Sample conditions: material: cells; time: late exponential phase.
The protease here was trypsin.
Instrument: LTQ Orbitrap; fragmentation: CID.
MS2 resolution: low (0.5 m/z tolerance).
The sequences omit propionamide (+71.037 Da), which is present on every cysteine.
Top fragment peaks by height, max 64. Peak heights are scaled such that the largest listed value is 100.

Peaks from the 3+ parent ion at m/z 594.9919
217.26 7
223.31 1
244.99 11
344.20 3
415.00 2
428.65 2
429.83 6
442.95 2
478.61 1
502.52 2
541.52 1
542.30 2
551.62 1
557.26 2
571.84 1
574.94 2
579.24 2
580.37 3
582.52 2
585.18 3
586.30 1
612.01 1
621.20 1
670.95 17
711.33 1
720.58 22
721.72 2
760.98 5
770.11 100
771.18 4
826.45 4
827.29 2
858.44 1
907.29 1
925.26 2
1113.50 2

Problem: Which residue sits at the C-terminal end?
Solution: Lysine, i.e. K.

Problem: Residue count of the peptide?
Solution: A total of 16 residues.

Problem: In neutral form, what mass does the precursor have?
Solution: In daltons, 1781.954, from (m/z − 1.00728) × 3.

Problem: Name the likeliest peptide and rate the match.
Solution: MIVVVKPGTPEEEVQK (high, 99%)

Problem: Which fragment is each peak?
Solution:
  770.11 y14++
  720.58 y13++
  670.95 y12++
  244.99 b2
  429.83 y7++
  826.45 y15++
  344.20 b3
  925.26 b9
  1113.50 y10
  442.95 b4

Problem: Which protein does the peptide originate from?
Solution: 3-deoxy-7-phosphoheptulonate synthase (aroF, A0A4P9C9W5), residues 1 to 16.